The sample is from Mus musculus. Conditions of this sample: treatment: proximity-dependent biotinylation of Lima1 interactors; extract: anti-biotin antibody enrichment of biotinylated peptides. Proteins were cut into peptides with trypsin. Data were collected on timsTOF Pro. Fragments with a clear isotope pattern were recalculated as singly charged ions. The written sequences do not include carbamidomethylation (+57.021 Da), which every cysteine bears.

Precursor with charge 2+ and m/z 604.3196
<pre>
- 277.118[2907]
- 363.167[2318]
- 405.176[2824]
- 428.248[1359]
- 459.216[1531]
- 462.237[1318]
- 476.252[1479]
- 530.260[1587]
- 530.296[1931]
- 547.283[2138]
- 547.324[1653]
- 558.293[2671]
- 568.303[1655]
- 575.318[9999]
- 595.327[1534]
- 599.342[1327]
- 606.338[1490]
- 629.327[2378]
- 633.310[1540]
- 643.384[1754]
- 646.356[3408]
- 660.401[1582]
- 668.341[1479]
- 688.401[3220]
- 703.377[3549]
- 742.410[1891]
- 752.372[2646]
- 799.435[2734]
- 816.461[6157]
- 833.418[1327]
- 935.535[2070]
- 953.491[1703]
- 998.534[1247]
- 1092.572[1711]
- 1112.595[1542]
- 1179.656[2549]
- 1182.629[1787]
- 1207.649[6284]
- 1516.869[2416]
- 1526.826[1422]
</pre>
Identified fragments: 428.248 [b4], 575.318 [b5 +F], 688.401 [b6 +L], 816.461 [b8 +AG], 1092.572 [b10 +FE], 558.293 [b5-NH3], 742.410 [b7-NH3], 799.435 [b8-NH3], 547.324 [a5], 363.167 [int. TNF], 405.176 [int. AGFE], 462.237 [int. VTNF], 476.252 [int. TNFL]
Match: IVTNFLAGFEP
Conf.: 98%
Molecular formula: C58H86N12O16 | Theoretical neutral mass: 1206.6285 Da | Precursor mass error: -3.2 ppm | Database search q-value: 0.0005 | Taxon: Mus musculus | Cleavage: one end was not made by the enzyme